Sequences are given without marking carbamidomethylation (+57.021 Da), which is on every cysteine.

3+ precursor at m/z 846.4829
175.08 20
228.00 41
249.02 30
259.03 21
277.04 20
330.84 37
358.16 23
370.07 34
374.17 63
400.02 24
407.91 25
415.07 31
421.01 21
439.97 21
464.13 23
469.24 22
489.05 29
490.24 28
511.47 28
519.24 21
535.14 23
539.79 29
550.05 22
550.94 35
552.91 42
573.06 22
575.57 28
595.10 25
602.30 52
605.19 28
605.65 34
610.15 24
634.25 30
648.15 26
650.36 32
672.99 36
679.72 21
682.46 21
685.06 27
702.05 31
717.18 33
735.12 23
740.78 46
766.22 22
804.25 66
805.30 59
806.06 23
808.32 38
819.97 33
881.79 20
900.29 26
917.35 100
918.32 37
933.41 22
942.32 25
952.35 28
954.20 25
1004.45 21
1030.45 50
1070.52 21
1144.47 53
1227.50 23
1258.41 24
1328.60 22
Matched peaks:
* 175.08 = y1
* 374.17 = y3
* 489.05 = y4
* 602.30 = y5
* 717.18 = y6
* 804.25 = y7
* 917.35 = y8
* 1030.45 = y9
* 1144.47 = y10
* 1328.60 = y12
* 277.04 = b2
* 605.65 = b12++
* 259.03 = b2-H2O
* 249.02 = a2
* 900.29 = b9 or y8-NH3
* 918.32 = y8 13C
What it could be: {"YLAPLIAASPVLALNILSDIDAQR": 0.99}
Matched intensity: 33%
Bonds covered: 11 of 23
Protein match: DUF2079 domain-containing protein (Tery_0414, Q119E7)
Protein's organism: Trichodesmium erythraeum

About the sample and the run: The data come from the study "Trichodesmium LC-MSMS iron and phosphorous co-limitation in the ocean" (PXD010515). Sample source (organism): Trichodesmium erythraeum IMS101. Sample details: strain: IMS101. Enzyme: trypsin. Spectra from Orbitrap Fusion. Fragment tolerance: 0.5 m/z.